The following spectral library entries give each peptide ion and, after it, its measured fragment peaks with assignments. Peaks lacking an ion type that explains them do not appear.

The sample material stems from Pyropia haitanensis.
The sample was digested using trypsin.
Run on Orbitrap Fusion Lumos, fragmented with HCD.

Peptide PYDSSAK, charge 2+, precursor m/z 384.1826
129.102,1.00 "y1-18"
130.085,0.58 "y1-17"
136.075,0.47 "imm(Y)"
147.112,0.83 "y1"
201.123,0.13 "y2-17"
218.150,0.49 "y2"
233.127,0.73 "a2"
305.183,0.52 "y3"
376.143,0.44 "b3"
392.215,0.61 "y4"
507.238,0.61 "y5"
670.308,0.88 "y6"
ID confidence: 0.99

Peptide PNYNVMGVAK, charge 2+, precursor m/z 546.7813
129.102,0.37 "y1-18"
130.086,0.27 "y1-17"
136.075,0.33 "imm(Y)"
147.112,0.37 "y1"
184.108,0.35 "a2"
212.103,1.00 "b2"
218.151,0.54 "y2"
374.240,0.53 "y4"
505.282,0.62 "y5"
588.280,0.24 "b5"
604.351,0.29 "y6"
718.393,0.46 "y7"
881.460,1.00 "y8"
995.496,0.91 "y9"
ID confidence: 0.99

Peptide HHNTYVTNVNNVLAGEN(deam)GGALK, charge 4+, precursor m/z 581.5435
275.126,0.13 "b2"
327.147,0.15 "b5^2"
328.164,0.16 "NVN internal"
418.196,0.14 "b7-18^2"
445.284,0.34 "y5"
475.228,0.28 "b8-18^2"
475.720,0.26 "b8-17^2"
484.224,0.31 "b8^2"
490.214,0.25 "b4"
533.765,0.36 "b9^2"
560.309,0.29 "y6"
572.315,0.31 "y12^2"
647.806,0.42 "b11^2"
653.278,0.35 "b5"
697.328,0.17 "b12^2"
745.381,0.21 "b13-17^2"
746.377,0.74 "y8"
752.356,0.50 "b6"
817.413,1.00 "y9"
930.496,0.66 "y10"
1066.511,0.20 "b9"
ID confidence: 0.98